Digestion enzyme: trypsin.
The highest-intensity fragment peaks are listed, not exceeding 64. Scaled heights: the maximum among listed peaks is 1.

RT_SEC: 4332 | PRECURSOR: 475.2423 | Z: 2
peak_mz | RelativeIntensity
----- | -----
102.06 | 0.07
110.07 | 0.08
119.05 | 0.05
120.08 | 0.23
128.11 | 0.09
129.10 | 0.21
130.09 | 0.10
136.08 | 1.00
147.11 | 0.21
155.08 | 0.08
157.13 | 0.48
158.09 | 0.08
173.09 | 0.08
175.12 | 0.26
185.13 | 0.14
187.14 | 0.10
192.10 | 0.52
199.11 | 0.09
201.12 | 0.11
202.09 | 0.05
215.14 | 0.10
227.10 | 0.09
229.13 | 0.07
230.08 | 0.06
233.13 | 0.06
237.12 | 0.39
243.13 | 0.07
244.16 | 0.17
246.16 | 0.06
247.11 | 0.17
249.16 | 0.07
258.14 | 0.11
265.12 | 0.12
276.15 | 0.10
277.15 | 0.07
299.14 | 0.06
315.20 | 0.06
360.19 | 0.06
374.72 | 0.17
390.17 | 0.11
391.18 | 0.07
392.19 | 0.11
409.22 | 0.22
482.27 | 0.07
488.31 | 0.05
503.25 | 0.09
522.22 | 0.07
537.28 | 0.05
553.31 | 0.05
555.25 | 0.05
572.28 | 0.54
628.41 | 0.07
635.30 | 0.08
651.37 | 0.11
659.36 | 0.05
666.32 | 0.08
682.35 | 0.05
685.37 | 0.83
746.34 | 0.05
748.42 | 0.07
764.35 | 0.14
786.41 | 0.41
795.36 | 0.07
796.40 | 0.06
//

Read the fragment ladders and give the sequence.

Given a precursor m/z of 475.2423 and a charge of 2+, the neutral mass equals 948.470 Da.

y-ion series, C-terminus onward, starting at 19.018 (water plus a proton):
y1 175.12: +156.10 = R
y2 246.16: +71.04 = A
y3 409.22: +163.06 = Y
y4 572.28: +163.06 = Y
y5 685.37: +113.09 = L/I
y6 786.41: +101.04 = T
Difference between MH+ and the last y ion: 163.07 = Y

The peptide in the match is YTLYYAR, at 948.471 Da by calculation. The steps do not tell L from I, so the letters chosen there are not shown by the ladders.

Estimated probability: 99%
Explained peaks:
| m/z | ion |
|---|---|
| 136.08 | immonium Y |
| 158.09 | y1-NH3 |
| 175.12 | y1 |
| 187.14 | int. TL-CO |
| 215.14 | int. TL |
| 229.13 | y2-NH3 |
| 237.12 | a2 |
| 246.16 | y2 |
| 247.11 | b2-H2O |
| 249.16 | int. LY-CO |
| 265.12 | b2 |
| 277.15 | int. LY |
| 360.19 | b3-H2O |
| 392.19 | y3-NH3 |
| 409.22 | y3 |
| 555.25 | y4-NH3 |
| 572.28 | y4 |
| 685.37 | y5 |
| 786.41 | y6 |